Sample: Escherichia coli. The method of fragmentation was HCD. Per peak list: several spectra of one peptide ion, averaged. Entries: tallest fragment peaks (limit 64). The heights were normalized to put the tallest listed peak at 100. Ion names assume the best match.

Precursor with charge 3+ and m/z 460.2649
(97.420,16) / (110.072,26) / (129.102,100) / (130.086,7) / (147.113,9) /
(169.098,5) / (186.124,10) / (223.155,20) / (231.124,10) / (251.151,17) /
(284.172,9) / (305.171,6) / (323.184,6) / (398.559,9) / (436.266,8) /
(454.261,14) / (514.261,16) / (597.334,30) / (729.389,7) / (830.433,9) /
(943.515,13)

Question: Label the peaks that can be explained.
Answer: 147.113 [y(1)], 284.172 [y(2)], 514.261 [y(4)], 729.389 [y(6)], 830.433 [y(7)], 943.515 [y(8)], 597.334 [y(10)^2], 398.559 [y(10)^3], 186.124 [b(2)], 323.184 [b(3)], 436.266 [b(4)], 129.102 [y(1)-H2O], 130.086 [y(1)-NH3], 169.098 [b(2)-NH3], 305.171 [b(3)-H2O], 454.261 [precursor-H2O^3], 223.155 [HI-CO internal], 251.151 [HI internal], 110.072 [imm H]

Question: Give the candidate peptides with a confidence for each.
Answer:
1. GKHIITSKTEHK - almost certain, 99%